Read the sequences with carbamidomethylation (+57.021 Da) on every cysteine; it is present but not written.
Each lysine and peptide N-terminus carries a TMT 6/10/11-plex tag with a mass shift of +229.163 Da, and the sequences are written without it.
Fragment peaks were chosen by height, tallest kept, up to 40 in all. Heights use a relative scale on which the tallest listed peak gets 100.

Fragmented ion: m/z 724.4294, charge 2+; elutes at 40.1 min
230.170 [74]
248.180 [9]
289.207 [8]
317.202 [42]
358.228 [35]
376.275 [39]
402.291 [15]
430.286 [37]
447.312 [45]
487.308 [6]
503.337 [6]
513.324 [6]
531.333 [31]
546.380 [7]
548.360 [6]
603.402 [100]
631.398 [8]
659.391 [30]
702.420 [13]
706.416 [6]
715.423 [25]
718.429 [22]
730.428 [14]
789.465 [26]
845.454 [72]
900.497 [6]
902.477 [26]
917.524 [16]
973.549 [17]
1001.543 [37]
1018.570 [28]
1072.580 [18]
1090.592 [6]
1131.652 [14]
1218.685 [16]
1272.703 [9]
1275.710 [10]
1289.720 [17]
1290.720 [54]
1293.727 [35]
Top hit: SLTQADGVAK (0.99)
Mods: only the fixed ones
Elemental formula: C57[13C]8H112N14[15N]2O20
Monoisotopic mass: 1446.8448 Da
Bonds covered: 9 of 9
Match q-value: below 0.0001
Protein: Complement C3 (C3, A0ABI8ASK7)
Species: Felis catus
Precursor neutral mass: 1446.844 Da
Stretches of unproven order: none
Assigned peaks: 230.17 = tag ion, 289.21 = a1, 317.20 = b1, 376.28 = y1, 402.29 = a2, 430.29 = b2, 447.31 = y2, 503.34 = a3, 513.32 = b3-H2O, 531.33 = b3, 546.38 = y3, 603.40 = y4, 631.40 = a4, 659.39 = b4, 715.42 = p-H2O^2, 718.43 = y5, 730.43 = b5, 789.47 = y6, 845.45 = b6, 900.50 = y7-NH3, 902.48 = b7, 917.52 = y7, 973.55 = a8, 1001.54 = b8, 1018.57 = y8, 1072.58 = b9, 1131.65 = y9

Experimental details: Biological source: Felis catus. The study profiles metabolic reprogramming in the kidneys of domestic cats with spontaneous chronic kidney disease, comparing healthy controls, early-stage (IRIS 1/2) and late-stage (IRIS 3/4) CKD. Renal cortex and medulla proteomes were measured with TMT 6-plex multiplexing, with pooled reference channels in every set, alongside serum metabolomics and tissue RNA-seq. Sample details: material: kidney cortex. The sample was digested using trypsin. Instrument = Orbitrap Fusion Lumos.